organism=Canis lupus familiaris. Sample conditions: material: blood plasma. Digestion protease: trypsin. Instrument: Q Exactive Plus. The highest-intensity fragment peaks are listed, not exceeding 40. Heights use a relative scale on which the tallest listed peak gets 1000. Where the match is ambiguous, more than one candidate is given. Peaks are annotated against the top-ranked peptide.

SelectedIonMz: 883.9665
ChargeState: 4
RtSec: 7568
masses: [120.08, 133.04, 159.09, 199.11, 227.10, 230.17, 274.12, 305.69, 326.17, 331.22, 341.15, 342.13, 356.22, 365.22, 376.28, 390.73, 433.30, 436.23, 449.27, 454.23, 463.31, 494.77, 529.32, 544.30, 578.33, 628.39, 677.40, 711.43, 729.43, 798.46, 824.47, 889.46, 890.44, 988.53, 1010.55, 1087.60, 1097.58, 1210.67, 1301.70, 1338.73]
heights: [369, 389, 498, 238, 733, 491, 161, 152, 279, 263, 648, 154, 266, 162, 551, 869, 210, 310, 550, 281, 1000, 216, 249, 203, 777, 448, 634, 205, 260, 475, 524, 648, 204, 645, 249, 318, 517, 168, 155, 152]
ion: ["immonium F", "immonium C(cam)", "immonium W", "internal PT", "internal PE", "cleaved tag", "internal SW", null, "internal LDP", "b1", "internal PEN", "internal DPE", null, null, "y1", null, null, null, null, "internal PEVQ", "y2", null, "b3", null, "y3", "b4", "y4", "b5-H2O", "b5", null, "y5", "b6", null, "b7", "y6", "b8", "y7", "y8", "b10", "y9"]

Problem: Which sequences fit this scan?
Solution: [TMT6plex]-TPTVTC[Carbamidomethyl]VVVDLDPENPEVQISWFVDSK[TMT6plex] (prob. 99%)

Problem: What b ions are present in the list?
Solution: b1, b3, b4, b5, b6, b7, b8 and b10.

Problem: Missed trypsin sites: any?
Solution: There are none.

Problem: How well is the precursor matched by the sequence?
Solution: With a calculated m/z of 883.9626, the error comes to +4.4 ppm.